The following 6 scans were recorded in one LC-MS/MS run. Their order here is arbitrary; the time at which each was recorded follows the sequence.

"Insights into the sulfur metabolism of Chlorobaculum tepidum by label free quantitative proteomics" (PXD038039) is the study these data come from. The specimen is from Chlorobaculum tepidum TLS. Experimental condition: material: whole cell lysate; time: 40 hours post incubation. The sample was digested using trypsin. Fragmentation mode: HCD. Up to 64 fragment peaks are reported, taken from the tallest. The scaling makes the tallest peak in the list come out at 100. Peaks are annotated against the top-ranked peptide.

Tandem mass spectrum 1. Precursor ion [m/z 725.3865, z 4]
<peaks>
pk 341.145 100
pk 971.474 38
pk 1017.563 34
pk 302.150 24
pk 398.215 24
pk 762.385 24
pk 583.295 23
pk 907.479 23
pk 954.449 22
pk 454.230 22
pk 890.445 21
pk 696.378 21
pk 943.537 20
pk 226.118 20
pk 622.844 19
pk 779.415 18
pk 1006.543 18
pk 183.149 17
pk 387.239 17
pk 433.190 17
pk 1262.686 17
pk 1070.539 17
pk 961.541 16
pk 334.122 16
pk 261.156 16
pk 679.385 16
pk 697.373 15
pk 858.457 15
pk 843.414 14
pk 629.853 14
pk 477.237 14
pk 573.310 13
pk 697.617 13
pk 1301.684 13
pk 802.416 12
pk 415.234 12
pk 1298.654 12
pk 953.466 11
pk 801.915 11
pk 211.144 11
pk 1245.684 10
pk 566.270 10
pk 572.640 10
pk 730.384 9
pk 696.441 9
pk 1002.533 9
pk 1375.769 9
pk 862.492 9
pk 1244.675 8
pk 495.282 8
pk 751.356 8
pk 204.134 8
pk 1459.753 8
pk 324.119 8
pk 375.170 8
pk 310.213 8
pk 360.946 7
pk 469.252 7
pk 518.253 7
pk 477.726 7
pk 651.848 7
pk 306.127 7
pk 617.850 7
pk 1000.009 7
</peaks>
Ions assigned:
183.149	a2
204.134	y2
211.144	b2
261.156	y3
302.150	int PGF
310.213	int PIV
341.145	int PQD
375.170	int VQM[Oxidation]
387.239	a4
398.215	y4
415.234	b4
454.230	int PQDL
469.252	y5
477.726	y9-NH3++
566.270	y6-NH3
583.295	y6
629.853	b13-H2O++
679.385	b14-H2O++
696.378	y7
730.384	y14-CH4SO++
762.385	y14++
779.415	y8-CH4SO
843.414	y8
858.457	b17++
890.445	y17-NH3++
907.479	y9-CH4SO
954.449	y9-NH3
971.474	y9
1006.543	y10-CH4SO
1070.539	y10
1298.654	y12
1375.769	b14
Interpretation: IPGFPIVLHGASSVPQDLVQM[Oxidation]INAHGGK (very high)
RT: 169.8 min

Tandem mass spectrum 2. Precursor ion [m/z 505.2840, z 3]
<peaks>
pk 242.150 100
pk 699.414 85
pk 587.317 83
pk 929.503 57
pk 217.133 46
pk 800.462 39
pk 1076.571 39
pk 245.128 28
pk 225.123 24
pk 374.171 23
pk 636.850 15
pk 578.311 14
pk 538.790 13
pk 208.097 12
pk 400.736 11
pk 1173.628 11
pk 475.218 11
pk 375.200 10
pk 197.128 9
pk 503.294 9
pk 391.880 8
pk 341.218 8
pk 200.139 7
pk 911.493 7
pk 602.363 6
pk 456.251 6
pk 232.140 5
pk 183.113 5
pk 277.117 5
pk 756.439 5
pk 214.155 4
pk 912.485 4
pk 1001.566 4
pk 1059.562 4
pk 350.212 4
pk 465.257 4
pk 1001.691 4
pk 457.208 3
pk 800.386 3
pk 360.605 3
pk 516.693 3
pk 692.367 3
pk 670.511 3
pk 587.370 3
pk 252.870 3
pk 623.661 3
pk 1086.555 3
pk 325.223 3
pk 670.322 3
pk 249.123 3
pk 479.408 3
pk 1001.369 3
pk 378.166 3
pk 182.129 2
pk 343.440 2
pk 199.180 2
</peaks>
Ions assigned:
197.128	int VP
200.139	int KA
214.155	a2
217.133	int PF-CO
225.123	b2-NH3
242.150	b2
245.128	int PF
249.123	int FE-CO
277.117	int FE
325.223	int PVK
341.218	b3
350.212	y6++
374.171	int PFE
375.200	y3
378.166	int FET
391.880	y10+++
400.736	y7++
456.251	y8-H2O++
465.257	y8++
475.218	int PFET
503.294	y4
538.790	y9++
578.311	y10-H2O++
587.317	y10++
602.363	y5
636.850	y11++
692.367	y12-NH3++
699.414	y6
800.462	y7
911.493	y8-H2O
912.485	b8
929.503	y8
1076.571	y9
1173.628	y10
Interpretation: LQVPFETPVKAER (very high)
RT: 108.7 min

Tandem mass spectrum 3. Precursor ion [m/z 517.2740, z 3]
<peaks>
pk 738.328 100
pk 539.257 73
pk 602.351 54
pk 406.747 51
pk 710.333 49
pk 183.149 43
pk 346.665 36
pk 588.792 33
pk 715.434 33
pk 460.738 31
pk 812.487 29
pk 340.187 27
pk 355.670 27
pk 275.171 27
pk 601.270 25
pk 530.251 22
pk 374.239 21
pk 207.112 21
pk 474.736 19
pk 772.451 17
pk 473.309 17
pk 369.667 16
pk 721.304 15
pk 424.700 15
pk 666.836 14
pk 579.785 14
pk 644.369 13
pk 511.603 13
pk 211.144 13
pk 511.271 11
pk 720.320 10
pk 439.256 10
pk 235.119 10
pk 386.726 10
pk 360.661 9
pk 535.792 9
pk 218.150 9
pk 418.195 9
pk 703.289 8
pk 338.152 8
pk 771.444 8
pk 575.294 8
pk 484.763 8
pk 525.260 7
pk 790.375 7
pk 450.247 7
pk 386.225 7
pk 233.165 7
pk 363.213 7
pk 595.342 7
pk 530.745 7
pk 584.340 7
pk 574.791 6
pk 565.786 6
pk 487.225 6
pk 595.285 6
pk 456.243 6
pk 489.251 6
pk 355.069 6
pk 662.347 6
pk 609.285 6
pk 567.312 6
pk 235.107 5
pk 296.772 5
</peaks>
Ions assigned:
183.149	int PI-CO
211.144	int PI
218.150	y2
235.119	int HP
275.171	y3
340.187	int PIE
360.661	b6-H2O++
369.667	b6++
374.239	y4
406.747	y8++
418.195	b7++
439.256	int PIEV
473.309	y5
474.736	b8++
487.225	b4
511.271	p-H2O+++
511.603	p-NH3+++
530.251	b9-H2O++
530.745	b9-NH3++
539.257	b9++
579.785	b10-H2O++
584.340	y6-H2O
588.792	b10++
595.342	int PIEVVG
601.270	b5
602.351	y6
666.836	b12++
710.333	a6
715.434	y7
720.320	b6-H2O
721.304	b6-NH3
738.328	b6
812.487	y8
Interpretation: ESNRNHPIEVVGAK (very high)
RT: 58.0 min

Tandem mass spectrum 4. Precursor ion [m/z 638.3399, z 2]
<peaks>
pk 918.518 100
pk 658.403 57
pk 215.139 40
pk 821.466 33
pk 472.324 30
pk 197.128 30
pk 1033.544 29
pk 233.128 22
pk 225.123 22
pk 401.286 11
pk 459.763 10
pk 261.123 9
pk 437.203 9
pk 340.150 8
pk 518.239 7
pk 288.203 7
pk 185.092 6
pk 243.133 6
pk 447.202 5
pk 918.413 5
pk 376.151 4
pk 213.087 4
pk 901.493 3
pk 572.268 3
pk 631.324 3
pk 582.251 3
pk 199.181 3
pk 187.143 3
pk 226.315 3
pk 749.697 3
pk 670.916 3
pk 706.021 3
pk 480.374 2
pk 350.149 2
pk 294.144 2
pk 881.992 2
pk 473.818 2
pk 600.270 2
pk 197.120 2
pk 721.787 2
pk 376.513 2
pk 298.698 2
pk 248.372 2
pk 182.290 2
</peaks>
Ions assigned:
185.092	int DP-CO
213.087	int DP
215.139	a2
225.123	b2-H2O
233.128	int PY-CO
243.133	b2
261.123	int PY
288.203	y2
340.150	b3-H2O
350.149	int YW
376.151	int DPY
401.286	y3
437.203	b4-H2O
447.202	int PYW
459.763	y7++
472.324	y4
518.239	int PYWA
600.270	b5-H2O
631.324	int PYWAL
658.403	y5
821.466	y6
901.493	y7-NH3
918.518	y7
1033.544	y8
Interpretation: ELDPYWALIR (very high)
RT: 150.6 min

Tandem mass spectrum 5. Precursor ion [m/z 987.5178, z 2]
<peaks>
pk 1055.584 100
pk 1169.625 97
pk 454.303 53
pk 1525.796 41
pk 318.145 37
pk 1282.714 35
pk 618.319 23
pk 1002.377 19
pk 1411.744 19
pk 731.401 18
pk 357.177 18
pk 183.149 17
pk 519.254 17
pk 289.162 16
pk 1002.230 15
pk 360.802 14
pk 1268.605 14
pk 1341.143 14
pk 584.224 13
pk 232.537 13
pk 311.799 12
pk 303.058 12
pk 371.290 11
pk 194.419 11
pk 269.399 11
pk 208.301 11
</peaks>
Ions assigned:
289.162	y3
318.145	b3-H2O
357.177	int INE
519.254	y5
618.319	y6
731.401	y7
1055.584	y10
1169.625	y11
1282.714	y12
1411.744	y13
1525.796	y14
Interpretation: STFINEINPNIIVTEGGR (very high)
RT: 145.4 min

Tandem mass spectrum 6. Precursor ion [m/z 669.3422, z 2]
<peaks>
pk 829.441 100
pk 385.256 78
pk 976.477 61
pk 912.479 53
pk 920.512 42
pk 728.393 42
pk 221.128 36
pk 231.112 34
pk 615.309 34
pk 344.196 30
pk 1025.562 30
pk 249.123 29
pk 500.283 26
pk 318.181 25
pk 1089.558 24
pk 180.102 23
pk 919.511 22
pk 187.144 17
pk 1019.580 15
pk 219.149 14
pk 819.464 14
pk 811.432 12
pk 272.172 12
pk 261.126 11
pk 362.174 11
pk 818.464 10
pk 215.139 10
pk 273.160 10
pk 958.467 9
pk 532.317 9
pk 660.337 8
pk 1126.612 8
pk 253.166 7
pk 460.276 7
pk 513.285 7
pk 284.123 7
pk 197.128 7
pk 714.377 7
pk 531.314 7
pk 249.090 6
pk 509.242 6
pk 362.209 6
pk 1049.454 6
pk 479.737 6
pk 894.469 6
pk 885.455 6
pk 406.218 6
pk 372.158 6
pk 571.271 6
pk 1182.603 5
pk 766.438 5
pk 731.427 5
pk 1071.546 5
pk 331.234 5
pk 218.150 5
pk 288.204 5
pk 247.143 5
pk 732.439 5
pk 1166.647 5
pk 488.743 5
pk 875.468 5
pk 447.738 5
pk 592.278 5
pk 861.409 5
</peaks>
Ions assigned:
187.144	int TL-CO
197.128	int TL-H2O
215.139	int TL
221.128	a2
231.112	b2-H2O
249.090	int M[Oxidation]T
249.123	b2
261.126	int LM[Oxidation]
272.172	y2
344.196	b3-H2O
362.174	int TLM[Oxidation]
362.209	b3
385.256	y3
406.218	y7-H2O++
479.737	y8-H2O++
488.743	y8++
500.283	y4
509.242	b4
592.278	b5-H2O
615.309	y5
660.337	p-H2O++
728.393	y6
811.432	y7-H2O
829.441	y7
912.479	y8-CH4SO
958.467	y8-H2O
976.477	y8
1025.562	y9-CH4SO
1071.546	y9-H2O
1089.558	y9
1126.612	y10-CH4SO
Interpretation: FTLM[Oxidation]TLDDLRP (very high)
Another precursor seems to contribute: GLFVTSSIAEIAK/2 at m/z 668.38, with y2 218.150, b3 318.181, y3 331.234, y4 460.276, y5 531.314, y7 731.427, y8 818.464, y9 919.511
RT: 144.0 min